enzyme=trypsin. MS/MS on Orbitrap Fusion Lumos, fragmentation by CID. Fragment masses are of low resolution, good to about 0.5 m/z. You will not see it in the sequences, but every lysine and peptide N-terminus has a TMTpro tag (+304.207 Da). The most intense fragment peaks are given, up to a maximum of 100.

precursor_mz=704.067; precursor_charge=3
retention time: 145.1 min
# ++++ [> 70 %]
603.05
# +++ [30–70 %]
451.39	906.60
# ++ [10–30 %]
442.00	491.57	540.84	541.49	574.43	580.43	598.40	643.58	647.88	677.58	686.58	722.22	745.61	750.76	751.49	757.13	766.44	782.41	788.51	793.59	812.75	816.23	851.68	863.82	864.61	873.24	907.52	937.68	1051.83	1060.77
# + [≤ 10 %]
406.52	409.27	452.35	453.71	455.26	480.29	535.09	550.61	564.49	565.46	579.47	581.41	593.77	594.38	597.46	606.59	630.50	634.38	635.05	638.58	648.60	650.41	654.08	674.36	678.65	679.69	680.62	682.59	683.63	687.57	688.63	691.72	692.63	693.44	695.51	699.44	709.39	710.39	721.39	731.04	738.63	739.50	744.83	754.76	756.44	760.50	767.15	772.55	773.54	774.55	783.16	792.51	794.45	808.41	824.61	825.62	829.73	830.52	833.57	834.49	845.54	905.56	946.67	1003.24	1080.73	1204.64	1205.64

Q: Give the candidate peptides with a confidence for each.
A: FLDLIPQDTLAVASFR, probability 99%

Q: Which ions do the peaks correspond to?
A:
mz,ion
409.27,y3
480.29,y4
579.47,y5
1204.64,y11
603.05,y11^2
565.46,b2
680.62,b3
793.59,b4
906.60,b5
766.44,b11^2
816.23,b12^2
851.68,b13^2
745.61,y7-H2O
722.22,b10-H2O^2
794.45,b4 13C
907.52,b5 13C
1205.64,y11 13C

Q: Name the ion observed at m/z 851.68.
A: m/z 851.68 is assigned as b13^2, that is, the first 13 residues (FLDLIPQDTLAVA), charge 2+.

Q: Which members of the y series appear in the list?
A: y3, y4, y5 and y11.